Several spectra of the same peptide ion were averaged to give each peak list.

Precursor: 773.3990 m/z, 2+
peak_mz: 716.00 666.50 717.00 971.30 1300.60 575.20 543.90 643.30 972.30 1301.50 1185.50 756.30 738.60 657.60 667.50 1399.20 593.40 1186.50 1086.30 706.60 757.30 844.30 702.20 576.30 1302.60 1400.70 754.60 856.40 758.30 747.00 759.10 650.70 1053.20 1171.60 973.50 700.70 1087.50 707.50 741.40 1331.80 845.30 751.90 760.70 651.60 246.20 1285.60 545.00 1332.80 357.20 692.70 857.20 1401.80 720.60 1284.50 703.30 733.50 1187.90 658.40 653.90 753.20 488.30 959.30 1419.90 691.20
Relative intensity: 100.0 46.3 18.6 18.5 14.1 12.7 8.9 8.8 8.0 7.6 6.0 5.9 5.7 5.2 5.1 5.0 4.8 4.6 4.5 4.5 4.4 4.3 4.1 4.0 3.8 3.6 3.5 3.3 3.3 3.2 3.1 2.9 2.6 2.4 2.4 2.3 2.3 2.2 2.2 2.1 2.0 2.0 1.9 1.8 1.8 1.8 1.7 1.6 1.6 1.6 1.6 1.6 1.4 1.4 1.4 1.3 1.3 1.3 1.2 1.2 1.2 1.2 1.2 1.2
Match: DVPSFRPGDTVEVK
Probability correct: 0.99
Formula: C68H108N18O23
Theoretical neutral mass: 1544.7835 Da
Explained intensity: 58%
Taxon: Escherichia coli
Stretches of unproven order: P3-R6, P7-G8, T10-E12, V13-K14
Peak annotations:
| m/z | ion |
|---|---|
| 575.20 | y5 |
| 844.30 | y8 |
| 666.50 | y12(2+) |
| 716.00 | y13(2+) |
| 702.20 | b6 |
| 856.40 | b8 |
| 971.30 | b9 |
| 1300.60 | b12 |
| 650.70 | b12(2+) |
| 576.30 | y5 isotope |
| 703.30 | b6 isotope |
| 845.30 | y8 isotope |
| 972.30 | b9 isotope |
| 1301.50 | b12 isotope |

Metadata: This one is from Escherichia coli. For these spectra the fragmentation method was CID. Fragment masses are of low resolution, good to about 0.5 m/z.